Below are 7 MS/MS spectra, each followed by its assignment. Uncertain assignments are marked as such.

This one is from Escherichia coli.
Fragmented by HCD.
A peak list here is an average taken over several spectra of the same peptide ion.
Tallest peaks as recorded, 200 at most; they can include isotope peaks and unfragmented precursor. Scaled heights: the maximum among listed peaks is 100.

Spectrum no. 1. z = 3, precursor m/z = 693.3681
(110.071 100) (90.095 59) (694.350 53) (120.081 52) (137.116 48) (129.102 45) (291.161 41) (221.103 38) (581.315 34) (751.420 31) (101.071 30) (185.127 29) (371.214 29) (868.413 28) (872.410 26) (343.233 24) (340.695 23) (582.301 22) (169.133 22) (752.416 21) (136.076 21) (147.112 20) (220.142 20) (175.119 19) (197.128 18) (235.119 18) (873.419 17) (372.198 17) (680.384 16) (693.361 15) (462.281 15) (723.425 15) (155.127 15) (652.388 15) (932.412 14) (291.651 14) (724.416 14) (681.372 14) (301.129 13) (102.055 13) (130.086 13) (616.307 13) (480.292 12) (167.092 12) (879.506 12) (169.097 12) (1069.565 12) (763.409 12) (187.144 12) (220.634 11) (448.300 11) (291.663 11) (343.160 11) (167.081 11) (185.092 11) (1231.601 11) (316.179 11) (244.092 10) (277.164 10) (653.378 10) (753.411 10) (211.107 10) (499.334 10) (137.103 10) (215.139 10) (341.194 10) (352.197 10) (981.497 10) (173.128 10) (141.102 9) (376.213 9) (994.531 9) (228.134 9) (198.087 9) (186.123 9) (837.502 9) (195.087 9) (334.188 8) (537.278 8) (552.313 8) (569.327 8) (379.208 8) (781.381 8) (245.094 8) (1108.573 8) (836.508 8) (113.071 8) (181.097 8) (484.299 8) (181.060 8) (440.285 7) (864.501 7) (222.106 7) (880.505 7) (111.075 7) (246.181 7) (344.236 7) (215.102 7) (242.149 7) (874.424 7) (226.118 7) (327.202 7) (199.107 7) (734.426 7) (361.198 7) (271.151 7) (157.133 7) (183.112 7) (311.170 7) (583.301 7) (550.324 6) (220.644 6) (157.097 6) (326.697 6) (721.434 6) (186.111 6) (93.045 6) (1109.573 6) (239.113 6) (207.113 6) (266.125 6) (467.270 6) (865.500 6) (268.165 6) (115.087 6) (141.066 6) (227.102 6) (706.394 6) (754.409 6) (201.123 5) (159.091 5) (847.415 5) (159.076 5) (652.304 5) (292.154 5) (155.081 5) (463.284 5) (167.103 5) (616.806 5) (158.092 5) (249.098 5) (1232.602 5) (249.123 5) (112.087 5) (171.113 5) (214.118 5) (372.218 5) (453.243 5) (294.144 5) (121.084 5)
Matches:
- K(+8.01)LYHPSLPENQGHEIAAR(+10.01)	0.99
Labelled peaks: 110.071 H immonium, 101.071 Q immonium, 185.127 y1, 136.076 Y immonium, 693.361 prec+++, 102.055 E immonium, 616.307 y11++, 763.409 y7, 1231.601 y11, 569.327 y5, 440.285 y4, 111.075 H immonium isotope, 327.202 y3, 550.324 b4, 706.394 y6, 616.806 y11++ isotope, 1232.602 y11 isotope

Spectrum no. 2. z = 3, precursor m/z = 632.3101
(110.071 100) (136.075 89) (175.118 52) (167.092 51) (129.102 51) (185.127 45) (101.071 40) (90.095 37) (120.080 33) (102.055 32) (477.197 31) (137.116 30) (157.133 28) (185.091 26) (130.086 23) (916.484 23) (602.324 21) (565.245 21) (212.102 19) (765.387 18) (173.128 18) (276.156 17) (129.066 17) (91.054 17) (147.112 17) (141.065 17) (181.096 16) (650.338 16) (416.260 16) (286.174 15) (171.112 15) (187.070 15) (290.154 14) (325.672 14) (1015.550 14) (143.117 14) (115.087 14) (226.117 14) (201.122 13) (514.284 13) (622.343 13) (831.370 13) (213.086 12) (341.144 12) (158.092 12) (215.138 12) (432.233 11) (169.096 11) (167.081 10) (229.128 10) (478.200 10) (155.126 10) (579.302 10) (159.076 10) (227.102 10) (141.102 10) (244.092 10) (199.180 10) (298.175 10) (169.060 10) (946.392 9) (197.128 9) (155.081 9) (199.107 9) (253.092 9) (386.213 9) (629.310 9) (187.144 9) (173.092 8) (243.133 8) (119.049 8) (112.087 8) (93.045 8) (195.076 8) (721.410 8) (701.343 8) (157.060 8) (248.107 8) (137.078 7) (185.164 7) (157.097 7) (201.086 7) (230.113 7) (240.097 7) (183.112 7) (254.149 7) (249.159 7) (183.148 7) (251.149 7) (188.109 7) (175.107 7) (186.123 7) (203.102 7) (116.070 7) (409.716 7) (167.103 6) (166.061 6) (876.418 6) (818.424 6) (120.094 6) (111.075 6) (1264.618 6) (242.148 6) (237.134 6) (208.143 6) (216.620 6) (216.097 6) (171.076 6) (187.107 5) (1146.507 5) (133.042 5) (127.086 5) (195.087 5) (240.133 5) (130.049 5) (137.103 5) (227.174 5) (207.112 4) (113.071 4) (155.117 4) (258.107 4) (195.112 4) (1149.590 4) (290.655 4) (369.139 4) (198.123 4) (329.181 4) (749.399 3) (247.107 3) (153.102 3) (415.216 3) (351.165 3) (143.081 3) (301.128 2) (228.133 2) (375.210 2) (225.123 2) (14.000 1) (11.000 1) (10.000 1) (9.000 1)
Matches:
- R(+10.01)AHGFAVSLDSDDVETR(+10.01)	0.99
Labelled peaks: 110.071 H immonium, 185.127 y1, 120.080 F immonium, 102.055 E immonium, 565.245 y10-NH3++, 650.338 b6, 286.174 y2, 290.154 b5++, 325.672 b6++, 514.284 y4, 622.343 a6, 831.370 y7, 432.233 b4, 579.302 b5, 946.392 y8, 199.107 y3-H2O++, 629.310 y5, 721.410 a7, 188.109 b3++, 409.716 b8-H2O++, 818.424 b8-H2O, 111.075 H immonium isotope, 216.620 b4++, 1146.507 y10, 290.655 b5++ isotope, 749.399 b7, 415.216 y3, 375.210 b3

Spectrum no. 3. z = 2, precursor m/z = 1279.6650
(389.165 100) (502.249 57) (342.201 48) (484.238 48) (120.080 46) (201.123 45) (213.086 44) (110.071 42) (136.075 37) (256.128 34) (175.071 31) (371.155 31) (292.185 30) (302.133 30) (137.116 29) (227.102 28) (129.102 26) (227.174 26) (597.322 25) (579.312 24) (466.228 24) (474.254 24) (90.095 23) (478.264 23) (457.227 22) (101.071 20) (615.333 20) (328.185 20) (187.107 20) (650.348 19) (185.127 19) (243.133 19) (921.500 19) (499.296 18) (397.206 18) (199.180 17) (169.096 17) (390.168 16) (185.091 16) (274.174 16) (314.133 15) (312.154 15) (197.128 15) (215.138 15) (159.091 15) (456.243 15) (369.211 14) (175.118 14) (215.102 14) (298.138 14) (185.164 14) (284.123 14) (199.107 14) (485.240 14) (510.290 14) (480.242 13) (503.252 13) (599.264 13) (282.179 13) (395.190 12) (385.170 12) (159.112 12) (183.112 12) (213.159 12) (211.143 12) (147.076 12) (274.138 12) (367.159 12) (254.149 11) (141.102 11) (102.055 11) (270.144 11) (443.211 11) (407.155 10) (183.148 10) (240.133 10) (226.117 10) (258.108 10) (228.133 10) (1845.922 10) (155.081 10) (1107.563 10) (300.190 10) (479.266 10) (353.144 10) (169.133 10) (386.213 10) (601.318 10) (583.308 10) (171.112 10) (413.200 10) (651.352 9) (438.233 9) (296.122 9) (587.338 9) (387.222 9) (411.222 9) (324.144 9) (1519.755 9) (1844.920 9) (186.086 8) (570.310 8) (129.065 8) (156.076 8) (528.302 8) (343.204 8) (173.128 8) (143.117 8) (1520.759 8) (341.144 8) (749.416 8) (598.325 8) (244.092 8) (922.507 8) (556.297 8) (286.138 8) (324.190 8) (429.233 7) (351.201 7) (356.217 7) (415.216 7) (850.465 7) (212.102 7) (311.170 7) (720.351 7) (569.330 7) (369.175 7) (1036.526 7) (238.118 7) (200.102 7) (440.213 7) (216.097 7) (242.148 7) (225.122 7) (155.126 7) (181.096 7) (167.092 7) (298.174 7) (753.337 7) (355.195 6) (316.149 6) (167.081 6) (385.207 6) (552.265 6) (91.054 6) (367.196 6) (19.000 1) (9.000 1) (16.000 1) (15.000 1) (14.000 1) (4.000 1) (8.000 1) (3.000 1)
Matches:
- SSVDILVPDLPESVADATVATWHK(+8.01)	0.99
Labelled peaks: 389.165 b4, 502.249 b5, 342.201 internal DIL, 484.238 b5-H2O, 110.071 H immonium, 256.128 b3-H2O, 175.071 b2, 371.155 b4-H2O, 292.185 y2, 302.133 internal SVD, 137.116 y1-H2O, 597.322 b6-H2O, 579.312 y4, 474.254 a5, 478.264 y3, 615.333 b6, 328.185 internal VDI, 650.348 y5, 921.500 y8, 390.168 b4 isotope, 274.174 y2-H2O, 314.133 internal PES, 312.154 internal VPD, 159.091 W immonium, 298.138 internal ESV-H2O, 284.123 internal SVD-H2O, 485.240 b5-H2O isotope, 503.252 b5 isotope, 599.264 internal PESVAD, 147.076 a2, 274.138 b3, 102.055 E immonium, 258.108 internal ADA, 1845.922 y17 isotope, 1107.563 y10, 479.266 y3 isotope, 413.200 internal PESV, 651.352 y5 isotope, 296.122 internal PES-H2O, 587.338 a6, 1519.755 y14, 1844.920 y17, 343.204 internal DIL isotope, 1520.759 y14 isotope, 749.416 y6, 598.325 b6-H2O isotope, 922.507 y8 isotope, 286.138 internal VAD, 415.216 internal SVDI, 850.465 y7, 1036.526 y9, 155.126 y1, 316.149 internal ESV, 552.265 internal PDLPE

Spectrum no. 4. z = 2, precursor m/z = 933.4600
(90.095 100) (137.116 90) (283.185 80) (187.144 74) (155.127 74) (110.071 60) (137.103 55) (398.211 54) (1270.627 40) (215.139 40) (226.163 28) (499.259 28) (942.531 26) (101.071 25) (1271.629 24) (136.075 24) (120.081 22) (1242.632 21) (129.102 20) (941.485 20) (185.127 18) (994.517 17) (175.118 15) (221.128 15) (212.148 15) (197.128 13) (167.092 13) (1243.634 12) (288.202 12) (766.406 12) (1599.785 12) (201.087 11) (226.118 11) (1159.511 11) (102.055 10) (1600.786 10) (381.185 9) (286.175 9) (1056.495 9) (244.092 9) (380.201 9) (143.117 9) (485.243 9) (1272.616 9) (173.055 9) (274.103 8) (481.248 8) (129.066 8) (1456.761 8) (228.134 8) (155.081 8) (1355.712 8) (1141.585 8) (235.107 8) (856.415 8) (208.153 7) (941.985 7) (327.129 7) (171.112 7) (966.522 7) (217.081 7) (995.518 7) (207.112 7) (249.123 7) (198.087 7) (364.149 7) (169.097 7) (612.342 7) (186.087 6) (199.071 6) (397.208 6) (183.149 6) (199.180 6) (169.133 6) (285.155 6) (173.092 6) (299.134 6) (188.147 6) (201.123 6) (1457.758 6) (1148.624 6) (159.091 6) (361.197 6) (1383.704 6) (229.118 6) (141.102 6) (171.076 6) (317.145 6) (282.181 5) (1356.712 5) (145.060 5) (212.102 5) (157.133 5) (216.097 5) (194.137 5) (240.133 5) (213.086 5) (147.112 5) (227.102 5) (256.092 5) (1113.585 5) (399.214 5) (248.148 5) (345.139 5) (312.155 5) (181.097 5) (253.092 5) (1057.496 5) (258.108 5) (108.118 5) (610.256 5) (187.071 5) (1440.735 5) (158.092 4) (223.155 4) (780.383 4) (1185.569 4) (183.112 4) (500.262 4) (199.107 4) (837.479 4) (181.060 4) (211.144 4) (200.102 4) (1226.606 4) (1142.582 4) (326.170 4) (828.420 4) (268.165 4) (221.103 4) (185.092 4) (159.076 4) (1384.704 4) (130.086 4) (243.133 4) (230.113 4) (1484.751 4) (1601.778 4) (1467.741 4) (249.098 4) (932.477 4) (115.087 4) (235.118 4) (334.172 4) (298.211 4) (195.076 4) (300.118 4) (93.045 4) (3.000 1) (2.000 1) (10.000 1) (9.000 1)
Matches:
- TLAEGQR(+0.98)VEFEITN(+0.98)GAK(+0.98)	0.50
- anything else	0.50
Labelled peaks: 187.144 a2, 215.139 b2, 101.071 Q immonium, 120.081 F immonium, 197.128 b2-H2O, 102.055 E immonium, 286.175 b3, 397.208 b4-H2O, 188.147 a2 isotope, 201.123 y2-H2O, 268.165 b3-H2O, 130.086 y1-H2O

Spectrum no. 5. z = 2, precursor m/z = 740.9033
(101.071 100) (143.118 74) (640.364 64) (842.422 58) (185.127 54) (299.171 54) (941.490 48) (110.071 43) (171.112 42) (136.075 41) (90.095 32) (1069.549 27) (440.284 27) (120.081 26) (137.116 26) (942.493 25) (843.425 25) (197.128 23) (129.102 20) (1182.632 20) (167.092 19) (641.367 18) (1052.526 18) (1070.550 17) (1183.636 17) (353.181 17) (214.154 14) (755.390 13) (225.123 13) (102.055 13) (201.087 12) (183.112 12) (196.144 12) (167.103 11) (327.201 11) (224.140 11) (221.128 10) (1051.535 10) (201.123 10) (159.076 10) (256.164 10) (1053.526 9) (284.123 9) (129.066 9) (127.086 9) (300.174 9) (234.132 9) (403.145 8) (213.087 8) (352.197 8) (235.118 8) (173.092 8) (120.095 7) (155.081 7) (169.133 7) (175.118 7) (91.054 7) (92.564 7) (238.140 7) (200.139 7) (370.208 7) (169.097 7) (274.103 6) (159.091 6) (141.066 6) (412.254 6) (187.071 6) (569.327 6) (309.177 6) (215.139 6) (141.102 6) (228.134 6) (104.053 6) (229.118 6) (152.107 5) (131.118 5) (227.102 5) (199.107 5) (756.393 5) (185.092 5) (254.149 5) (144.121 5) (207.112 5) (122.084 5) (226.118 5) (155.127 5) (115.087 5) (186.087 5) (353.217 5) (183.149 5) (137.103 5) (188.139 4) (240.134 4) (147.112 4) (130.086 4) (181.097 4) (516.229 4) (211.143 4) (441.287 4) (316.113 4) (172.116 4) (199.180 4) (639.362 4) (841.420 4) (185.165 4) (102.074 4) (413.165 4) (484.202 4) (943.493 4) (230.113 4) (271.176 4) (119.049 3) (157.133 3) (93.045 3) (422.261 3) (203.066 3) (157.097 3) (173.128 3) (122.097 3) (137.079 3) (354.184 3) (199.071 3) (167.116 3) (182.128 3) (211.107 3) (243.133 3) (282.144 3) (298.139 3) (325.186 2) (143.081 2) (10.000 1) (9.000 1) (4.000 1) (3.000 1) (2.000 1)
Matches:
- GIQLQVSDAELAAR(+10.01)	0.99
Labelled peaks: 101.071 Q immonium, 143.118 a2, 640.364 y6, 842.422 y8, 185.127 y1, 299.171 b3, 941.490 y9, 171.112 b2, 1069.549 y10, 440.284 y4, 942.493 y9 isotope, 843.425 y8 isotope, 1182.632 y11, 641.367 y6 isotope, 1052.526 y10-NH3, 1070.550 y10 isotope, 1183.636 y11 isotope, 755.390 y7, 225.123 internal EL-H2O, 102.055 E immonium, 201.087 internal AE, 327.201 y3, 1051.535 y10-H2O, 159.076 internal DA-CO, 256.164 y2, 1053.526 y10-NH3 isotope, 300.174 b3 isotope, 403.145 internal SDAE, 173.092 internal AE-CO, 200.139 internal QV-CO, 370.208 internal QLQ, 274.103 internal SDA, 412.254 b4, 187.071 internal DA, 569.327 y5, 215.139 internal EL-CO, 228.134 internal QV, 756.393 y7 isotope, 144.121 a2 isotope, 115.087 internal AA-CO, 441.287 y4 isotope, 316.113 internal DAE, 172.116 b2 isotope, 102.074 Q immonium isotope, 943.493 y9 2nd isotope, 271.176 a3, 203.066 internal SD, 167.116 y1-H2O, 243.133 internal EL, 282.144 b3-NH3, 143.081 internal AA

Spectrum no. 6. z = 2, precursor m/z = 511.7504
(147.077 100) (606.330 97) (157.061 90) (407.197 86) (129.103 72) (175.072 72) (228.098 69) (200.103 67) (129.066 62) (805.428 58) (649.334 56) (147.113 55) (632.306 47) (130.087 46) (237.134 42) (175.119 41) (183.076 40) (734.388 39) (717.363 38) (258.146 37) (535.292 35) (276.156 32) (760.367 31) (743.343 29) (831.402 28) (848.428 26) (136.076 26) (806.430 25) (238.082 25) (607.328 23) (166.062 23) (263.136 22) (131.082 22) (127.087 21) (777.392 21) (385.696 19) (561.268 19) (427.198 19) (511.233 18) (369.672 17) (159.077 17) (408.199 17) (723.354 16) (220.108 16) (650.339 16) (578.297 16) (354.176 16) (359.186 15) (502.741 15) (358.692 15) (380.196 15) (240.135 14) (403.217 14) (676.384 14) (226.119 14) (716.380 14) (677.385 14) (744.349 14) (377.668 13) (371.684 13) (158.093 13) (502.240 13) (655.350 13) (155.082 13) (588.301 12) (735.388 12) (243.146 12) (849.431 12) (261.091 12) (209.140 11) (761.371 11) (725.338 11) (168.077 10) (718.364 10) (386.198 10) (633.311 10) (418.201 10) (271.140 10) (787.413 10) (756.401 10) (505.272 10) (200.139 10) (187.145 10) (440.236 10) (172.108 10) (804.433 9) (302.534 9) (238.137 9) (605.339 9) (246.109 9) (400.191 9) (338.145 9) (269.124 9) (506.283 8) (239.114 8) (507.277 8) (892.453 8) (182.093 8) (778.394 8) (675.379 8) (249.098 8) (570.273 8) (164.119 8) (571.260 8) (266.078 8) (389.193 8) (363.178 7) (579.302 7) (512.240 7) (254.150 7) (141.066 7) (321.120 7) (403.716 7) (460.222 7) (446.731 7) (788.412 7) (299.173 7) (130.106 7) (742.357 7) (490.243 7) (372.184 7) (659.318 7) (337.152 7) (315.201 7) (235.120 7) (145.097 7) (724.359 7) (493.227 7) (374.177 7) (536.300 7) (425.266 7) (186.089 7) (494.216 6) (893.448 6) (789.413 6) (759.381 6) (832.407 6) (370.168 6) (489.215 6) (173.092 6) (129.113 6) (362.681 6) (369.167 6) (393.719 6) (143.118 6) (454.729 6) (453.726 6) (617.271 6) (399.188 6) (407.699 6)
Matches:
- SSAQAK(+43.01)MEK	0.95
- (+43.01)-SSAQAKMEK	0.05
Too few site-determining ions to place the modification firmly.
Labelled peaks (best match): 147.077 a2, 157.061 b2-H2O, 407.197 y3, 129.103 y1-H2O, 175.072 b2, 228.098 b3-H2O, 649.334 y5, 147.113 y1, 632.306 y5-NH3, 130.087 y1-NH3, 258.146 y2-H2O, 276.156 y2, 760.367 y6-NH3, 831.402 y7-NH3, 848.428 y7, 777.392 y6, 561.268 y4-NH3, 427.198 b5-H2O, 408.199 y3 isotope, 650.339 y5 isotope, 578.297 y4, 502.741 prec-H2O++, 380.196 y6-H2O++, 502.240 internal QAK(+43.01)M, 849.431 y7 isotope, 761.371 y6-NH3 isotope, 633.311 y5-NH3 isotope, 271.140 internal AQA, 246.109 b3, 778.394 y6 isotope, 579.302 y4 isotope, 130.106 y1-H2O isotope, 759.381 y6-H2O, 832.407 y7-NH3 isotope

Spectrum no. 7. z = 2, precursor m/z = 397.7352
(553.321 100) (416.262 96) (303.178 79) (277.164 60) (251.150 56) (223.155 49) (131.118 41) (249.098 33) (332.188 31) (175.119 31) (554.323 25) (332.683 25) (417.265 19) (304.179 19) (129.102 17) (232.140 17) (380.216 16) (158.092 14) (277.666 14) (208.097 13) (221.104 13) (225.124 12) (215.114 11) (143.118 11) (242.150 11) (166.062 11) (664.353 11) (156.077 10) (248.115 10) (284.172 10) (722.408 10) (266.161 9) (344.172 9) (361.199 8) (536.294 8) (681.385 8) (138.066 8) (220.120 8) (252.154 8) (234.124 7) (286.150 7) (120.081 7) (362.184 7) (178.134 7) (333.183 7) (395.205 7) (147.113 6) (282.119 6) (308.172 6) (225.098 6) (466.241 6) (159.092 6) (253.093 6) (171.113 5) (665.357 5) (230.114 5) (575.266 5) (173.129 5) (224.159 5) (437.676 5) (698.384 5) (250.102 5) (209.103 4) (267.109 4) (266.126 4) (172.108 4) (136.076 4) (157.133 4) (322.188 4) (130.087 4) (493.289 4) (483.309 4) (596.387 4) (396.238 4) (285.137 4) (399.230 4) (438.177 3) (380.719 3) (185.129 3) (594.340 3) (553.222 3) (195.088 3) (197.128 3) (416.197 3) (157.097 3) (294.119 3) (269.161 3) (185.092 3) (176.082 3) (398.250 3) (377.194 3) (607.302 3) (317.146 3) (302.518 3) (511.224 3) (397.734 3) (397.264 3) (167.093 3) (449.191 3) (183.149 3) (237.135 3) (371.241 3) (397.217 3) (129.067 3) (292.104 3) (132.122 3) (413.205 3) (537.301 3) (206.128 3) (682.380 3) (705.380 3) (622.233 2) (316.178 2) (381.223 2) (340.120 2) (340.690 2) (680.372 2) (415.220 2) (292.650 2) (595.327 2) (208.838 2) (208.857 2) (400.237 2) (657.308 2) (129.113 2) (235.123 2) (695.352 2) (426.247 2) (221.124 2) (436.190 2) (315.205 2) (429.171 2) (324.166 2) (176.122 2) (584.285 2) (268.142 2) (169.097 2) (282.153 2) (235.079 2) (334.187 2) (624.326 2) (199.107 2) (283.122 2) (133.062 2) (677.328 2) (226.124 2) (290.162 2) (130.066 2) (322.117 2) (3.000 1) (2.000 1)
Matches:
- LQHIAGR	0.99
Labelled peaks: 553.321 y5, 416.262 y4, 303.178 y3, 277.164 y5++, 251.150 internal HI, 223.155 internal HI-CO, 175.119 y1, 554.323 y5 isotope, 332.683 y6-NH3++, 417.265 y4 isotope, 304.179 y3 isotope, 232.140 y2, 158.092 y1-NH3, 277.666 y5++ isotope, 225.124 b2-NH3, 215.114 y2-NH3, 242.150 b2, 664.353 y6-NH3, 361.199 b3-H2O, 536.294 y5-NH3, 681.385 y6, 252.154 internal HI isotope, 286.150 y3-NH3, 362.184 b3-NH3, 333.183 y6-NH3++ isotope, 665.357 y6-NH3 isotope, 224.159 internal HI-CO isotope, 266.126 internal QH, 157.133 internal IA-CO, 322.188 internal HIA, 185.129 internal IA, 398.250 y4-H2O, 397.734 prec++, 129.067 internal AG, 537.301 y5-NH3 isotope, 682.380 y6 isotope, 129.113 R immonium, 176.122 y1 isotope, 226.124 b2-NH3 isotope